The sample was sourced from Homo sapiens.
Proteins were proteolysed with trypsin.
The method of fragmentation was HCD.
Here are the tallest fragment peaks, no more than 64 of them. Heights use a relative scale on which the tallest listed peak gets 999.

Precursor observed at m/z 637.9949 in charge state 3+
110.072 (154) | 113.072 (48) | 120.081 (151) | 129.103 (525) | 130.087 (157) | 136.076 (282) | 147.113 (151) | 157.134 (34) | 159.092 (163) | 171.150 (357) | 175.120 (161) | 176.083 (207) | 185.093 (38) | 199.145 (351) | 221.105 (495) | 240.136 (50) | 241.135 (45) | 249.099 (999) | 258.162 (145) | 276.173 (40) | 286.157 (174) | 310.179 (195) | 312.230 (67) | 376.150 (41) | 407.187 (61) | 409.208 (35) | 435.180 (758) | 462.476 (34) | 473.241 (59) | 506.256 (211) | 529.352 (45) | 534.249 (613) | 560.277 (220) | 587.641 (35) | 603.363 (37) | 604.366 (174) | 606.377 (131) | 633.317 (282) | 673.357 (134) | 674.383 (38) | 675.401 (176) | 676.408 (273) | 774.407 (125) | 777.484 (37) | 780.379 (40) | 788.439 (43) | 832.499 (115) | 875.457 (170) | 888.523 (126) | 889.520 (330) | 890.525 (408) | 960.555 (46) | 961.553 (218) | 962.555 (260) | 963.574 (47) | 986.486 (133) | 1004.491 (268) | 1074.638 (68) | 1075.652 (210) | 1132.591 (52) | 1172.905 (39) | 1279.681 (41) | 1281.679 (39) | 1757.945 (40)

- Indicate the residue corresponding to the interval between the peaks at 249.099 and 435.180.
  A gap of 186.081 fits tryptophan (W), residue mass 186.079.

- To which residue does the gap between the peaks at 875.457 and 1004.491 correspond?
  The residue matching the gap of 129.034 is glutamate (E), residue mass 129.043.

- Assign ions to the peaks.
  147.11 -> y1+, 310.18 -> y2+, 473.24 -> y3+, 560.28 -> y4+, 673.36 -> y5+, 774.41 -> y6+, 875.46 -> y7+, 1004.49 -> y8+, 1132.59 -> y9+, 249.10 -> b2+, 435.18 -> b3+, 534.25 -> b4+, 633.32 -> b5+, 780.38 -> b6+, 129.10 -> y1-H2O+, 130.09 -> y1-NH3+, 986.49 -> y8-H2O+, 221.11 -> a2+, 407.19 -> a3+, 506.26 -> a4+, 171.15 -> int VV-CO, 199.15 -> int VV, 258.16 -> int WV-CO, 276.17 -> int FK, 286.16 -> int WV, 110.07 -> H immonium, 120.08 -> F immonium, 136.08 -> Y immonium, 159.09 -> W immonium

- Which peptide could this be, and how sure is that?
    [-17.0265]-QHWVVFKETTLSYYK	very high, 99%